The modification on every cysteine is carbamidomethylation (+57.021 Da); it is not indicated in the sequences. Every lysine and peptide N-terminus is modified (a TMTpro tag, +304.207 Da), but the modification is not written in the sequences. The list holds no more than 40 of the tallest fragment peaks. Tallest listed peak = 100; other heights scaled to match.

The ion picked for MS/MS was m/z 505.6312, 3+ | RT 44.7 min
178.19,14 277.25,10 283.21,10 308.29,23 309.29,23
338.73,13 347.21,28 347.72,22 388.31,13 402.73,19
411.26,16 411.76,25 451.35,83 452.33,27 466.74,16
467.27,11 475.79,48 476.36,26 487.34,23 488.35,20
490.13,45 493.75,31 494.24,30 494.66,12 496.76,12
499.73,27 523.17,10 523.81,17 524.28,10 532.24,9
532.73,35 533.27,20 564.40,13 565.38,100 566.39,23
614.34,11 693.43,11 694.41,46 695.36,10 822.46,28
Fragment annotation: y_1+ +K (451.35); y_3+ +QN (693.43); y_3++ (347.21); y_4++ +Q (411.26); y_6++ +LE (532.24); b_3+ +FLE (694.41); b_4+ +Q (822.46); b_6++ +QN (533.27); y_2++ or b_2++ (283.21); b_5-H2O++ or y_5-H2O++ (466.74); y_5++ or b_5++ (475.79); y_2+ or b_2+ (565.38); precursor-H2O+++ (499.73); b_3+ isotope (695.36)
Suggested sequence: FLEQQNK (90%)
Calculated monoisotopic mass: 1513.8750 Da | Error: -2.1 ppm | Precursor neutral mass: 1513.872 Da

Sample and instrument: The biological source of the sample is Homo sapiens. Experimental condition: strain: Ramos; material: cells; extract: streptavidin enrichment of probe-labelled proteins (protein-directed ABPP); method: TMT multiplex, MS3, Orbitrap; multiplexed conditions: DMSO or competitors FWG-1A, FWG-1B, FWG-2A, FWG-2B (50 µM, 3 h) followed by alkyne probes FWG-3A, FWG-3B, FWG-4A, FWG-4B (10 µM, 1 h); fraction: 07. Digestion of the proteins employed trypsin. Fragmented by CID. Expect fragment mass errors of up to 0.5 m/z.